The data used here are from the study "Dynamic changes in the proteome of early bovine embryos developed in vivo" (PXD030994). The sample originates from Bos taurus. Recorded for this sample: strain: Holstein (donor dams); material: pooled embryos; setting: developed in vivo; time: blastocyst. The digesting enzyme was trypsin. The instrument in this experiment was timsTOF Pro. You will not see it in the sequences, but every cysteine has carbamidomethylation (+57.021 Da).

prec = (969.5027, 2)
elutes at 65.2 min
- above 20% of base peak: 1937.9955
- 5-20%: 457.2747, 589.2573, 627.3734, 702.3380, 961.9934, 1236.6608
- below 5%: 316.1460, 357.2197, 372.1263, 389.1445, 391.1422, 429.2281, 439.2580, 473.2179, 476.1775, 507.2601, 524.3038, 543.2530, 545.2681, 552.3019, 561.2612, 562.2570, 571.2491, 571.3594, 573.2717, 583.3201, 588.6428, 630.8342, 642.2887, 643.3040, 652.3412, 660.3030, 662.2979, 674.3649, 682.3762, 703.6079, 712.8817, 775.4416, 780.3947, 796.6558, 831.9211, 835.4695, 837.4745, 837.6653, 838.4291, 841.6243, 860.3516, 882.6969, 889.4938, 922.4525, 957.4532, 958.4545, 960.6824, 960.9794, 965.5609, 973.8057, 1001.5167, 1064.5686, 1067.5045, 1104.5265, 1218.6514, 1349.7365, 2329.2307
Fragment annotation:
mz,ion
1937.9955,p
589.2573,b5
457.2747,y4
702.3380,b6
627.3734,y6
1236.6608,y12
571.2491,b5-H2O
389.1445,b3
835.4695,y8
583.3201,y11++
561.2612,a5
1349.7365,y13
775.4416,y15++
1064.5686,y10
316.1460,int(LDS)
476.1775,b4
889.4938,y17++
1218.6514,y12-H2O
960.9794,p-NH3++
429.2281,int(LDSI)
439.2580,y4-H2O
957.4532,b9-H2O
Possible identities:
- CLDSILATTQAHGLPNVK	very strong
Elemental formula: C83H140N24O27S
Calculated monoisotopic mass: 1937.0040 Da
Bond coverage: 10 of 17
Protein: Methyltransferase-like 26 (METTL26, Q32KX8)
Protein positions: 63-80
Order not shown by the fragments: L2-D3, T9-Q10, A11-H12, G13-L14, P15-K18